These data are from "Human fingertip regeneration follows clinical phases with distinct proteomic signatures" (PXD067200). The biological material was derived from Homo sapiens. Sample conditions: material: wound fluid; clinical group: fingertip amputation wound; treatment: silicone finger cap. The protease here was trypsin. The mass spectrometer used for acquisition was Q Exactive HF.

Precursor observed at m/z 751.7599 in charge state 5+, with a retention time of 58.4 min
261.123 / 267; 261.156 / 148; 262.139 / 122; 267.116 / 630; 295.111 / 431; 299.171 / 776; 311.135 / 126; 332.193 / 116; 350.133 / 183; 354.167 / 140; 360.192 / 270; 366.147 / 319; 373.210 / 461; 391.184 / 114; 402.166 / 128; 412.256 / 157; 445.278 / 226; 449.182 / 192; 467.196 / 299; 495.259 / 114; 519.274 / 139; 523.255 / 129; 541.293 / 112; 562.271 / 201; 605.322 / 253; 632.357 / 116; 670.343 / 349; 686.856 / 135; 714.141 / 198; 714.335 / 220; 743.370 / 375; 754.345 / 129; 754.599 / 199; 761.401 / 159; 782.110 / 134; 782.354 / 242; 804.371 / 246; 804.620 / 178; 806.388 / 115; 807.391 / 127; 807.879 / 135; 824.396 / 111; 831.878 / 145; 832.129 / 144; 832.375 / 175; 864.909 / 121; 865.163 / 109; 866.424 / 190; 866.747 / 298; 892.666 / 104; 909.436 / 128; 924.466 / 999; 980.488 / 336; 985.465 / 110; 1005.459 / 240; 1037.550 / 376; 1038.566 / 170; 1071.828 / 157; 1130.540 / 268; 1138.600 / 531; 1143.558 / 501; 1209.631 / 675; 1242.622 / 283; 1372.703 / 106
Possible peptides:
- VAQLEAQC[+57.0215]QEPC[+57.0215]K[+42.0470]DTVQIHDITGKDC[+57.0215]QDIANK - 30%
Precursor neutral mass: 3753.763 Da
Fragment ions: 261.156: y2, 332.193: y3, 445.278: y4, 807.879: y14(2+), 866.747: y22(3+), 299.171: b3, 412.256: b4, 541.293: b5, 670.343: y6-H2O, 1130.540: y10-H2O